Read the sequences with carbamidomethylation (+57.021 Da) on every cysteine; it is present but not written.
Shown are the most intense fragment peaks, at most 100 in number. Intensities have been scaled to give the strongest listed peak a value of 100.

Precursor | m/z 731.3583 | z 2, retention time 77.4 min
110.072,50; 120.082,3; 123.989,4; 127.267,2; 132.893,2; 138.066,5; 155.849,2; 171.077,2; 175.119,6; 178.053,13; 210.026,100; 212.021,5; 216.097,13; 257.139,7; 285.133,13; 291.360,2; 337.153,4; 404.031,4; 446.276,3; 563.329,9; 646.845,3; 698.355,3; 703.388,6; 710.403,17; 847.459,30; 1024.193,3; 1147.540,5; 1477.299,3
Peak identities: 175.12 [y1 +R] | 446.28 [y4 +LAS] | 698.36 [y6 +HD] | 1147.54 [y10] | 216.10 [b3 +SGA] | 110.07 [Imm-H]
Best candidate: SGAVSQAYHDLASR, highly likely
Modifications: none | Calculated monoisotopic mass: 1460.7008 Da | Error: +0.8 ppm | Intensity explained: 25% | From protein: 60S ribosomal protein L18a (LtaPh_3507300, A0A640KYG5) | Location: 102-115 | Precursor neutral mass: 1460.702 Da

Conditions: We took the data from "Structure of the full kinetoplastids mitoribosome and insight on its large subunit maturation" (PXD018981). Species in the dataset: Leishmania tarentolae and Trypanosoma cruzi cruzi. The digesting enzyme was trypsin. The peptides were measured on Q Exactive.